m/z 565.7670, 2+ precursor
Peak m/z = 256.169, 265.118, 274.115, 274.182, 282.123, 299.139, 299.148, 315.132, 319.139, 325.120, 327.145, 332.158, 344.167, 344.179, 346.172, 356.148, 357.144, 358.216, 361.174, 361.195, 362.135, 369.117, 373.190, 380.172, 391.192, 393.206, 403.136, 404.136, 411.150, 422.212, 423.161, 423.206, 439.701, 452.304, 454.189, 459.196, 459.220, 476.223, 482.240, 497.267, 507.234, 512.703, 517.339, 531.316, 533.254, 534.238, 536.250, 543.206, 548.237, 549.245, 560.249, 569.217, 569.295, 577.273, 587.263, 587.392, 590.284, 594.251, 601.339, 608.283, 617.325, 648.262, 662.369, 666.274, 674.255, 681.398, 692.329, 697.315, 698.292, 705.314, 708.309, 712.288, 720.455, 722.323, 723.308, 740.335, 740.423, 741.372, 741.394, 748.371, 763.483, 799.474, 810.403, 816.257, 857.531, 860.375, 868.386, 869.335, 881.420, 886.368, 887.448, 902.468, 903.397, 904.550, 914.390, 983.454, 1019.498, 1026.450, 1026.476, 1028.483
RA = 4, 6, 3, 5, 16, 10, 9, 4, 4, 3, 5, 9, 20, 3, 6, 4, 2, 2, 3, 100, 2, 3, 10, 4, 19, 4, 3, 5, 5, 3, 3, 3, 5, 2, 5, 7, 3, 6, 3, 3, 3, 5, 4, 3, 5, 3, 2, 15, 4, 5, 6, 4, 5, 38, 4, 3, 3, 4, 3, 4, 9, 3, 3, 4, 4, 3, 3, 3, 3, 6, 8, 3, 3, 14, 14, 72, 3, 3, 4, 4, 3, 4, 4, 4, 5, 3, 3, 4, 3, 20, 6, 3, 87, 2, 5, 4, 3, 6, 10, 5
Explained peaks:
ion	m/z
y(2)	361.20
y(3)	476.22
y(4)	577.27
y(5)	740.34
y(6)	903.40
b(3)	391.19
y(2)-NH3	344.17
y(3)-NH3	459.20
y(4)-NH3	560.25
y(5)-H2O	722.32
y(5)-NH3	723.31
y(6)-NH3	886.37
b(3)-H2O	373.19
b(4)-H2O	536.25
int. YT	265.12
int. YYTD	543.21
Shortlist:
  NLYYTDWR | 0.90
  NIYYTDWR | 0.05
Modified residues: none; Molecular formula: C53H71N13O15; Mass error: +0.2 ppm; Matched intensity: 55%; Backbone bonds with an ion: 5 of 7; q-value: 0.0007; Neutral mass: 1129.519 Da

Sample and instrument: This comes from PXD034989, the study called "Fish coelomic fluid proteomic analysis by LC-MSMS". Digest: trypsin. Which instrument? timsTOF Pro.